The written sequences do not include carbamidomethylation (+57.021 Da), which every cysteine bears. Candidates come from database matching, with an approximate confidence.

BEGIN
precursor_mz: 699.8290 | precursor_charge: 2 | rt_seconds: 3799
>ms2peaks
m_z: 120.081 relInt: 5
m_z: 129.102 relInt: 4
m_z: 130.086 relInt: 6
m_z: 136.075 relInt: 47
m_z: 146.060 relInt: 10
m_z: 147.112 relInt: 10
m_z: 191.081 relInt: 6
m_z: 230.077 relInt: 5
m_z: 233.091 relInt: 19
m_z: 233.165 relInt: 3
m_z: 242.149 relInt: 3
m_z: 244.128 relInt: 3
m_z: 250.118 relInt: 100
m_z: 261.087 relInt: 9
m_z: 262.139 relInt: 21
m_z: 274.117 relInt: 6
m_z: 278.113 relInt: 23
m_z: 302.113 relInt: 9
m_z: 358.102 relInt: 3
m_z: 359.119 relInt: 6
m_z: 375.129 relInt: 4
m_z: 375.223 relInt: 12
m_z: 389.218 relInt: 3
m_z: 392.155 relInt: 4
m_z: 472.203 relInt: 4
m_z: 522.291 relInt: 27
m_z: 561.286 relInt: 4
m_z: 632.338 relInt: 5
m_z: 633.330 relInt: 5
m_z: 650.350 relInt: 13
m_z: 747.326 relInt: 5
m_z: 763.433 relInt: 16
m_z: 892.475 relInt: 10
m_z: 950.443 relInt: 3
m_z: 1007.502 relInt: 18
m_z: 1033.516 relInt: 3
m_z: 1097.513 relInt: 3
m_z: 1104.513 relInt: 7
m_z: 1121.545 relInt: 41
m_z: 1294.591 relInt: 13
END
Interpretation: NYNDELQFLDK, probability 99%
Elemental formula: C62H91N15O22
Cleavages seen: 9 of 10
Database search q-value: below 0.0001
From protein: RNA-splicing ligase RtcB homolog (Rtcb, Q99LF4)
Precursor neutral mass: 1397.643 Da
Peak identities: 147.112 [y(1)+]; 262.139 [y(2)+]; 375.223 [y(3)+]; 522.291 [y(4)+]; 650.350 [y(5)+]; 763.433 [y(6)+]; 892.475 [y(7)+]; 1007.502 [y(8)+]; 1121.545 [y(9)+]; 278.113 [b(2)+]; 392.155 [b(3)+]; 129.102 [y(1)-H2O+]; 130.086 [y(1)-NH3+]; 244.128 [y(2)-H2O+]; 632.338 [y(5)-H2O+]; 1104.513 [y(9)-NH3+]; 261.087 [b(2)-NH3+]; 375.129 [b(3)-NH3+]; 250.118 [a(2)+]; 230.077 [int ND]; 242.149 [int LQ]; 359.119 [int NDE]; 389.218 [int LQF]; 472.203 [int NDEL]; 120.081 [Imm-F]; 136.075 [Imm-Y]

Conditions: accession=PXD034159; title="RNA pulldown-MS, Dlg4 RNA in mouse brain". Sample source (organism): Mus musculus. The digest was prepared with trypsin. Instrument for these spectra: Q Exactive HF.